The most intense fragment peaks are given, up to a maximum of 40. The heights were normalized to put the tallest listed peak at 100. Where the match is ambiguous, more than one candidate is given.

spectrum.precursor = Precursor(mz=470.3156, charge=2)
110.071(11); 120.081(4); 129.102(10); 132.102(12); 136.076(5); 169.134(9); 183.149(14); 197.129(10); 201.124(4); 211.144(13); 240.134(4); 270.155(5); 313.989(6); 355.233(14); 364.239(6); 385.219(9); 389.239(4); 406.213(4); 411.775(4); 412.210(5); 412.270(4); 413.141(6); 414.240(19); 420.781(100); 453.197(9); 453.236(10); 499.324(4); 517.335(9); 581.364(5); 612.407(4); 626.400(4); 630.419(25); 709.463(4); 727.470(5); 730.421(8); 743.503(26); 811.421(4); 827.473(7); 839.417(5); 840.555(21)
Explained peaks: [(132.10, "y1 +L"), (389.24, "y3 +EK"), (517.34, "y4 +K"), (630.42, "y5 +I"), (743.50, "y6 +L"), (840.56, "y7 +P"), (420.78, "y7 2+"), (197.13, "b2 +VP"), (499.32, "y4-H2O"), (612.41, "y5-H2O"), (411.78, "y7-H2O 2+"), (412.27, "y7-NH3 2+"), (169.13, "a2"), (183.15, "int PL-CO"), (211.14, "int PL"), (581.36, "int PLIKE"), (709.46, "int PLIKEK")]
Top candidate: VPLIKEKL
How sure: 90%
Modified residues: none
Elemental formula: C45H82N10O11
Calculated monoisotopic mass: 938.6165 Da
Precursor error: +0.2 ppm
Matched intensity: 62%
From protein: Thymidylate kinase (DTYMK, P23919)
Order not fixed by the main ion series: E6-K7

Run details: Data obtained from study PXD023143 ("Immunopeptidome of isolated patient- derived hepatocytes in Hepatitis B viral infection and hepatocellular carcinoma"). The sample comes from Homo sapiens. Conditions of this sample: extract: HLA-I bound peptides (immunoprecipitation). Sample preparation did not include digestion with a protease. MS2 spectra: HCD, acquired on Orbitrap Fusion Lumos.